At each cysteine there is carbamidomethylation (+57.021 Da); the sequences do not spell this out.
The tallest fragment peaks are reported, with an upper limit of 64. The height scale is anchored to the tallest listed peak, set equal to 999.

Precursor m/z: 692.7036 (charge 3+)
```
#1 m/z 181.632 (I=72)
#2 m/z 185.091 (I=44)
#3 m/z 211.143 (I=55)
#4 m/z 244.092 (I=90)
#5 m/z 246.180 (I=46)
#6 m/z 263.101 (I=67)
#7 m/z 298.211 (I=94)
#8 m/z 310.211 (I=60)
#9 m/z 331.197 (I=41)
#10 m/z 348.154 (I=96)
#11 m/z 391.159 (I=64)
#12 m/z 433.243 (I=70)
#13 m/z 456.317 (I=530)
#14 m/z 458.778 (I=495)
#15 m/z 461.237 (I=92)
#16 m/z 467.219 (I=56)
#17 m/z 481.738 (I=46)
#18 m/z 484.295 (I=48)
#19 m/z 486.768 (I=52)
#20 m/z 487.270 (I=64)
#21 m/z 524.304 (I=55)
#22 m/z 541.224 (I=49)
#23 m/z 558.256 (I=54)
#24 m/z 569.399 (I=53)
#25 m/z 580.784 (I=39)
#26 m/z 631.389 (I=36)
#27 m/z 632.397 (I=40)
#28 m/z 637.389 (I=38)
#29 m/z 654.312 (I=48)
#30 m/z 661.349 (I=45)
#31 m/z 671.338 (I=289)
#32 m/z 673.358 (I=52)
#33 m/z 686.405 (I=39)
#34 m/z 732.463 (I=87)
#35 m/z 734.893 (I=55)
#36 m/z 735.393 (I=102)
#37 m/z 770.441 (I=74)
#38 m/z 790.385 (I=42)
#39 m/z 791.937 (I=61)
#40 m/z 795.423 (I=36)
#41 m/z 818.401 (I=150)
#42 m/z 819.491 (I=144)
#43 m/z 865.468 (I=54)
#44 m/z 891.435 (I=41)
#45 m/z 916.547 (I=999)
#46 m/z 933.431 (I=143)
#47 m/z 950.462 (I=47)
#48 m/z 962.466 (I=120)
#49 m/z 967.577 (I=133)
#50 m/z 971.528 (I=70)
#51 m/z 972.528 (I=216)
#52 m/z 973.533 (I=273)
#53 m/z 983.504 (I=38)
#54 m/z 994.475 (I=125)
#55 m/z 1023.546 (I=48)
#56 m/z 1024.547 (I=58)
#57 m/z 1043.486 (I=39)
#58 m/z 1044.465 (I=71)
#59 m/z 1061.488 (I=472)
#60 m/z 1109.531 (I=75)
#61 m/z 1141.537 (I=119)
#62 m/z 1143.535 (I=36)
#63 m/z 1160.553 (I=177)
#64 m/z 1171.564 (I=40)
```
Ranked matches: {"KDEANLFDQVPSYIPLVK": "99%"}
Chemical formula: C96H150N22O29 | Calculated monoisotopic mass: 2075.0939 Da | Mass error: -2.4 ppm | Cleavages seen: 11 of 17 | Protein match: Vacuolar membrane-associated protein IML1 (IML1, P47170) | Protein's organism: Saccharomyces cerevisiae | Observed mass: 2075.089 Da | Residues the ladder does not order: K1-N5, P15-L16, V17-K18
What each peak is:
mz,ion
185.091,int PS
211.143,int IP
244.092,int DQ
246.180,y(2)
263.101,int FD
310.211,int PLV
348.154,int PSY
391.159,int FDQ
456.317,y(4)
458.778,y(8)²⁺
461.237,int PSYI
467.219,b(8)²⁺
541.224,b(5)-NH3
558.256,b(5)
569.399,y(5)
580.784,b(10)²⁺
654.312,b(6)-NH3
671.338,b(6)
732.463,y(6)
818.401,b(7)
819.491,y(7)
916.547,y(8)
933.431,b(8)
1043.486,b(9)-H2O
1044.465,b(9)-NH3
1061.488,b(9)
1143.535,b(10)-NH3
1160.553,b(10)

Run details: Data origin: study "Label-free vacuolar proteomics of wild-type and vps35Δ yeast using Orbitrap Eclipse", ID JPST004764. Organism: Saccharomyces cerevisiae. Sample details: strain: BY4741; material: isolated vacuoles; genotype: vps35 deletion; time: stationary phase. The enzyme used for digestion was trypsin. For these measurements the instrument was Orbitrap Eclipse and fragmentation was done by HCD.